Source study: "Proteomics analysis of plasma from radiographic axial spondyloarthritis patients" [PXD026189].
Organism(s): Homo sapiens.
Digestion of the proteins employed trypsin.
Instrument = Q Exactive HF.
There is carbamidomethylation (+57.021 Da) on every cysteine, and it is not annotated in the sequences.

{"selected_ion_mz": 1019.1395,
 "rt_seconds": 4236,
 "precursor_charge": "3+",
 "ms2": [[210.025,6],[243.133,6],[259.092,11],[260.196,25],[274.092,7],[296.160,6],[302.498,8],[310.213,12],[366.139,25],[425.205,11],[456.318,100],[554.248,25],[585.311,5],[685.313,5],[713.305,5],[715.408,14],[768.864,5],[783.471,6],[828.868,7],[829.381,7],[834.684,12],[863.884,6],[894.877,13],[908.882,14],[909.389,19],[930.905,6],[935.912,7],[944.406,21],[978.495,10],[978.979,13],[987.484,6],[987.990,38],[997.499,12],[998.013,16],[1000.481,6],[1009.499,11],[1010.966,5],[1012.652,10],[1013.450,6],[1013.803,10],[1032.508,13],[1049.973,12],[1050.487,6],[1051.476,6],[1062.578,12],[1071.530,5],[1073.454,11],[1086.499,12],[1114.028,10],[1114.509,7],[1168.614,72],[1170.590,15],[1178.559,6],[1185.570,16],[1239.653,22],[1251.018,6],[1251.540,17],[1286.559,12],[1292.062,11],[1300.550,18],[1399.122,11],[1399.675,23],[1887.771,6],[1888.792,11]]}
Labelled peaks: 260.196 (y2 +LK); 456.318 (y4 +PV); 783.471 (y8); 1168.614 (y11 +PCQ); 1239.653 (y12 +A); 1399.675 (y13 +C); 768.864 (y14²⁺ +H); 935.912 (y17²⁺ +SSC); 1049.973 (y19²⁺ +EV); 1114.028 (y20²⁺ +K); 296.160 (b3 +(-17.03)-QAL); 425.205 (b4 +E); 554.248 (b5 +E); 829.381 (b7 +FQ); 1086.499 (b9 +KE); 1185.570 (b10 +V); 828.868 (b14²⁺); 908.882 (b15²⁺ +C); 1887.771 (b16 +A); 944.406 (b16²⁺); 1251.018 (b22²⁺); 1300.550 (b23²⁺ +V); 1292.062 (b23-NH3²⁺); 1013.450 (parent-NH3³⁺); 243.133 (internal-LE); 259.092 (internal-EE); 310.213 (internal-PVL); 909.389 (b15²⁺+i)
Call: (-17.03)-QALEEFQKEVSSCHCAPCQGNGVPVLK
How sure: 99%
Other possibilities: none
PTMs: cyclisation to pyroglutamate on the N-terminus | Monoisotopic mass: 3054.3998 Da | Matched intensity: 57% | Backbone bonds with an ion: 15 of 26 | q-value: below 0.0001 | Protein match: Complement component C8 beta chain (C8B, P07358) | Organism: Homo sapiens | Neutral mass: 3054.397 Da